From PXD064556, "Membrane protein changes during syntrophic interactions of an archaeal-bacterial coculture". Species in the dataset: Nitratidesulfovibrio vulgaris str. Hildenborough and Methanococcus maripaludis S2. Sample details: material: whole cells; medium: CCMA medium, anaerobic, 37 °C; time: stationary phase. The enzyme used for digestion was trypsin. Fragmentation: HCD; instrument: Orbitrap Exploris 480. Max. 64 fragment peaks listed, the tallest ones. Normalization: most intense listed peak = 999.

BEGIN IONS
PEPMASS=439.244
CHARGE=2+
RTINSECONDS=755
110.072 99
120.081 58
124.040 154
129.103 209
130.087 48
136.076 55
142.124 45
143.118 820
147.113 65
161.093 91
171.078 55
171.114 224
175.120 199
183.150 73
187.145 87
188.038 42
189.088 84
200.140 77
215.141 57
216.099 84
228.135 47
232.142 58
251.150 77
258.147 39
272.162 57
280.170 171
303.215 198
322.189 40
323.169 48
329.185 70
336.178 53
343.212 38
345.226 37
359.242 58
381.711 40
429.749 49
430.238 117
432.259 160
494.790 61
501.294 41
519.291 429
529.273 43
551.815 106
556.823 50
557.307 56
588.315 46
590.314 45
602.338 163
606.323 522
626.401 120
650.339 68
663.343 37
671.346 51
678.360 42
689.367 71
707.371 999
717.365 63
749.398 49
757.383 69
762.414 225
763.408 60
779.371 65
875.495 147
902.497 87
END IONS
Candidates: {"GITSSSLGR": "firm, 99%"}
Modifications: none
Molecular formula: C35H64N12O14
Calculated mass: 876.4665 Da
Bonds covered: 7 of 8
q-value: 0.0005
Species: Methanococcus maripaludis
Order not fixed by the main ion series: G1-I2
Peak annotations:
143.12 a2
161.09 int TS-CO
171.08 int TS-H2O
171.11 b2
175.12 y1
187.15 int IT-CO
189.09 int TS
215.14 int IT
232.14 y2
258.15 int SLG
272.16 b3
345.23 y3
430.24 precursor-H2O++
432.26 y4
519.29 y5
588.32 y6-H2O
606.32 y6
689.37 y7-H2O
707.37 y7